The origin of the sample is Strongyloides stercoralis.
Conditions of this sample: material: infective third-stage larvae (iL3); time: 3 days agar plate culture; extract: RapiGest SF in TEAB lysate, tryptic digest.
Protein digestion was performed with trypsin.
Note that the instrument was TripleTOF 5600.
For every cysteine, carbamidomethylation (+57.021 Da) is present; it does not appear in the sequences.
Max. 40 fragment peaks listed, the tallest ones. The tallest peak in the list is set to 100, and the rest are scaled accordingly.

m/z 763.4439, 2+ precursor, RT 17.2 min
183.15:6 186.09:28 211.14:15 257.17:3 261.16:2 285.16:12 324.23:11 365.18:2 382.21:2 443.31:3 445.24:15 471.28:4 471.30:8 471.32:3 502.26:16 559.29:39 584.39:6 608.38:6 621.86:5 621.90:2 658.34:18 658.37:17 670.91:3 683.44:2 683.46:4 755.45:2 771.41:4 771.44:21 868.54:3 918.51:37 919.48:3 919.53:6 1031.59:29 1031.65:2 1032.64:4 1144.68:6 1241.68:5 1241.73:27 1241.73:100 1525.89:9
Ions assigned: 445.24 y5 | 502.26 y6 | 559.29 y7 | 771.44 y9 | 918.51 y10 | 1031.59 y11 | 1144.68 y12 | 1241.73 y13 | 670.91 y14++ | 186.09 b2 | 285.16 b3 | 382.21 b4 | 608.38 b6 | 755.45 b7 | 868.54 b8 | 365.18 b4-NH3 | 257.17 a3 | 1525.89 prec | 183.15 int. PI-CO | 211.14 int. PI | 261.16 int. IF | 324.23 int. PII | 471.30 int. PIIF
Best match: ANVPIIFIVGGPGSGK
Certainty: near certain
Modified residues: none
Elemental formula: C71H116N18O19
Calculated monoisotopic mass: 1524.8664 Da
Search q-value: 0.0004
Stretches of unproven order: A1-N2, P12-K16